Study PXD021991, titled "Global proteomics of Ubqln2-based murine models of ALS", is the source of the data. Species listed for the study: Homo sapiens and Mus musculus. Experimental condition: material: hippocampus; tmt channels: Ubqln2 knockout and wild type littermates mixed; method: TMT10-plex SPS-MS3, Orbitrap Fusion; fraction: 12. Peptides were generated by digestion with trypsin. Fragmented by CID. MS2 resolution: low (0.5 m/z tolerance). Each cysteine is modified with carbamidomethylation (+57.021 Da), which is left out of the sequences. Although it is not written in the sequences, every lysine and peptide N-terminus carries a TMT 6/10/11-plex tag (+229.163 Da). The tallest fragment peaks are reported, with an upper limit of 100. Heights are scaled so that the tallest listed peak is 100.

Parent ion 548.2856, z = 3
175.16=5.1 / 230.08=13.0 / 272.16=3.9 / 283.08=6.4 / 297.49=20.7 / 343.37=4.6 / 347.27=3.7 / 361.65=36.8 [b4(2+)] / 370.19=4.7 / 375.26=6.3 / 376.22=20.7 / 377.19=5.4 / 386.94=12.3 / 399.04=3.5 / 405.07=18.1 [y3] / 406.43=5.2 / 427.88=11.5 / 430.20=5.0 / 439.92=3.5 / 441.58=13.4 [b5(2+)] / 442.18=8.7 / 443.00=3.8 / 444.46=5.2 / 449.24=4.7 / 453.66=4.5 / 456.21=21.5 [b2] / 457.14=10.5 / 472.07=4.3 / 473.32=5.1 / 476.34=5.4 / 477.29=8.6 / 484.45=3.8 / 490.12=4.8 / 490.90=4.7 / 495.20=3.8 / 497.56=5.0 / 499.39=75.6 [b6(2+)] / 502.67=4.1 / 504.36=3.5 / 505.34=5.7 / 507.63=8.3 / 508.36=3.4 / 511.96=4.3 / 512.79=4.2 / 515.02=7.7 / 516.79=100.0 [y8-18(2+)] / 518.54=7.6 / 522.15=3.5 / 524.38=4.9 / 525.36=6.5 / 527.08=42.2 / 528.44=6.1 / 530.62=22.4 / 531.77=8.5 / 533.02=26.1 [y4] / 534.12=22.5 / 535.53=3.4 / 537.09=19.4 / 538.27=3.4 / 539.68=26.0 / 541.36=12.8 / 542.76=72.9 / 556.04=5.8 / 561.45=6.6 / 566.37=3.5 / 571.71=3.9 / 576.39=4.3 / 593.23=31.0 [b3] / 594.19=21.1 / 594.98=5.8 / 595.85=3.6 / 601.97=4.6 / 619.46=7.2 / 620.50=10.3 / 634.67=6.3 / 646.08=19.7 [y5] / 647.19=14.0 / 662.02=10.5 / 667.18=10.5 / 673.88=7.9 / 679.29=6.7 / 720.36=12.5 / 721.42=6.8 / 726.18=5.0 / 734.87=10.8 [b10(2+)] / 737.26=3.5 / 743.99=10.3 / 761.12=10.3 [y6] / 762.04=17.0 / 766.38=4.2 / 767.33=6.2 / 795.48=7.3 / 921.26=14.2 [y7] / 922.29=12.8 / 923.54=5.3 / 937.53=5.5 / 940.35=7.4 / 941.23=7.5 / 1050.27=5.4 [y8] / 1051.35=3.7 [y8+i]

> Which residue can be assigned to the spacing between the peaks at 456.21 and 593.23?
Here the gap is 137.02, a match for histidine (H) with its residue mass of 137.06.

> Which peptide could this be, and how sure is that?
ILHECDLQTER
Posterior probability: 99%
Not ruled out: none close